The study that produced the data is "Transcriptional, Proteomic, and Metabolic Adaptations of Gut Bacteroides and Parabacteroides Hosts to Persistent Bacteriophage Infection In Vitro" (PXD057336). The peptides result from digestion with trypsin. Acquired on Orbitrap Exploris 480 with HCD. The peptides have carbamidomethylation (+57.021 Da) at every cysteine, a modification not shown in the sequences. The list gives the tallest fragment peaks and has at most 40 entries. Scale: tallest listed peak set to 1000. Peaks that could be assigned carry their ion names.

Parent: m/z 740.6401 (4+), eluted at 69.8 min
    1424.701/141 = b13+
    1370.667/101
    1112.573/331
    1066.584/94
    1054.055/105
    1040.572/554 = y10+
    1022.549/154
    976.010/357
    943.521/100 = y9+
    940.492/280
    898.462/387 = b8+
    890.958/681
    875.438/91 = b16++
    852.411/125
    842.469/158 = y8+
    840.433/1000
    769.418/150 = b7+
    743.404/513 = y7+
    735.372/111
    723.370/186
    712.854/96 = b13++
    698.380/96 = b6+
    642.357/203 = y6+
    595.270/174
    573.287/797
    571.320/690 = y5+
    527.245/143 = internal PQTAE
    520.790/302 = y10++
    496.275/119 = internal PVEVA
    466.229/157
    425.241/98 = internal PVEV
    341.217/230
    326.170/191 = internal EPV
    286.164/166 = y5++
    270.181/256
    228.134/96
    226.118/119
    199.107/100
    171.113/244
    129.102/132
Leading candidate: AKQQELAEPQTAEPVEVAPTVTAPVEAR - very likely, 90%
Theoretical neutral mass: 2958.5298 Da | Bonds covered: 11 of 27 | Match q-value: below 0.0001 | Protein: SPOR domain-containing protein (DWX27_06445, A0A3E4ILP4)